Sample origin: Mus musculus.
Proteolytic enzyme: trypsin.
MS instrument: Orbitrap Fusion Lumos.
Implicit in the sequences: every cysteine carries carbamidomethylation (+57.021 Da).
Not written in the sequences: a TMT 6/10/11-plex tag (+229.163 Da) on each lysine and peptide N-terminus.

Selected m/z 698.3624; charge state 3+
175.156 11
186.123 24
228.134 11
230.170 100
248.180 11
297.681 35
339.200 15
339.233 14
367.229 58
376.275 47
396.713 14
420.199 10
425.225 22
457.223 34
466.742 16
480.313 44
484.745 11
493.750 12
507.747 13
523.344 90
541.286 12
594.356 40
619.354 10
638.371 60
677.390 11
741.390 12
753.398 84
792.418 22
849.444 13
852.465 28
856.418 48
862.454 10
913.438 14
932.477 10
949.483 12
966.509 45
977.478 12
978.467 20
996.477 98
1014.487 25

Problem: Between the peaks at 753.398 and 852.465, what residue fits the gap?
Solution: The gap amounts to 99.067; the matching residue is valine (V) at residue mass 99.068.

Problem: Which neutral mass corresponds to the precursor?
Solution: Result 2092.065 Da; calc: (m/z − 1.00728) × 3.

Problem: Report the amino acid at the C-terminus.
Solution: K, lysine.

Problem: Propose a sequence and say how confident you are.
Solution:
1. HINM[Oxidation]DGTINVDDFK, 99%

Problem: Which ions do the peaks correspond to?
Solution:
| m/z | ion |
|---|---|
| 228.13 | internal IN |
| 230.17 | intact tag |
| 297.68 | b3²⁺ |
| 339.23 | a1 |
| 367.23 | b1 |
| 376.28 | y1 |
| 420.20 | b5-NH3²⁺ |
| 457.22 | b6²⁺ |
| 480.31 | b2 |
| 507.75 | b7²⁺ |
| 523.34 | y2 |
| 594.36 | b3 |
| 638.37 | y3 |
| 677.39 | b4-CH4SO |
| 741.39 | b4 |
| 753.40 | y4 |
| 792.42 | b5-CH4SO |
| 849.44 | b6-CH4SO |
| 852.47 | y5 |
| 856.42 | b5 |
| 913.44 | b6 |
| 949.48 | y6-NH3 |
| 966.51 | y6 |
| 996.48 | b7-H2O |
| 1014.49 | b7 |

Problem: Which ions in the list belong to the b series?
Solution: b1, b2, b3, b4, b5, b6 and b7.

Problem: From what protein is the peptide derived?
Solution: U5 small nuclear ribonucleoprotein 200 kDa helicase (Snrnp200, Q6P4T2), residues 524 to 537.